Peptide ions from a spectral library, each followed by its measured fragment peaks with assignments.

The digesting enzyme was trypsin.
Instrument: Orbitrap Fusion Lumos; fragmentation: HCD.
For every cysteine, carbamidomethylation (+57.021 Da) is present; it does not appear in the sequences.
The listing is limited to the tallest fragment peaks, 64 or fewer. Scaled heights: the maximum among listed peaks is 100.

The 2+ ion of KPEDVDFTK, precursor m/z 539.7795
102.055=2 <imm E>
120.081=7 <imm F>
120.091=2
124.494=2
129.104=34 <y1-H2O>
130.086=12 <y1-NH3>
134.509=3
146.797=3
146.861=3
147.114=19 <y1>
147.125=4
161.333=3
177.722=3
178.338=4
199.110=5
209.129=7 <b2-NH3>
215.140=4
226.156=10 <b2>
227.105=9 <b4-NH3²⁺>
236.569=3
248.163=17 <y2>
330.130=4 <int DVD>
337.188=4 <b3-H2O>
342.132=15 <int PED>
342.196=4
355.202=5 <b3>
395.234=27 <y3>
413.207=4
441.203=11 <int PEDV>
453.208=3 <b4-NH3>
468.262=5
475.732=36 <y8²⁺>
510.259=11 <y4>
522.261=5
530.773=10 <prec-H2O²⁺>
531.266=18 <prec-NH3²⁺>
556.230=25 <int PEDVD>
569.294=4 <b5>
609.327=19 <y5>
666.315=6 <b6-H2O>
667.293=6 <b6-NH3>
675.297=5
684.328=25 <b6>
703.301=10 <int PEDVDF>
724.355=20 <y6>
786.368=5
813.395=4 <b7-H2O>
831.397=16 <b7>
835.390=7 <y7-H2O>
853.399=25 <y7>
862.436=4
914.434=6 <b8-H2O>
932.450=17 <b8>
950.455=100 <y8>
965.487=4
Reliability: near certain

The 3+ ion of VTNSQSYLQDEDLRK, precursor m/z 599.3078
110.072=13
128.108=16
129.103=13 <y1-H2O>
136.077=24 <imm Y>
155.119=7
173.130=36 <a2>
175.120=17
183.115=10 <b2-H2O>
183.150=10
200.141=24 <y3-NH3²⁺>
201.125=22 <b2>
216.100=23 <int TN>
223.110=7 <int SY-CO>
250.120=8
251.105=8 <int SY>
253.096=11
285.121=11 <int TNS-H2O>
288.206=100
303.132=12 <int TNS>
313.118=7
347.185=9
365.198=11
416.302=39 <y3>
443.231=7 <y7-H2O²⁺>
443.723=8 <y7-NH3²⁺>
485.246=23
485.747=72
508.777=11 <y8²⁺>
531.333=11 <y4>
542.293=9
546.786=10
547.282=20
582.285=7
590.305=14 <y9²⁺>
590.798=17
633.825=16 <y10²⁺>
660.374=26 <y5>
682.281=15
689.348=17 <y11-NH3²⁺>
717.405=13
718.400=24
741.376=18 <y12²⁺>
775.402=49 <y6>
789.876=9 <y13-NH3²⁺>
791.422=7
798.394=19 <y13²⁺>
832.423=28
833.427=56
840.404=8 <y14-NH3²⁺>
848.913=17 <y14²⁺>
874.424=7
885.459=15 <y7-H2O>
886.441=16 <y7-NH3>
888.450=9
903.463=54 <y7>
904.454=11
910.423=13
920.464=9
969.487=12
970.485=48
987.501=9
1016.545=46 <y8>
1179.615=23 <y9>
1266.642=41 <y10>
Reliability: near certain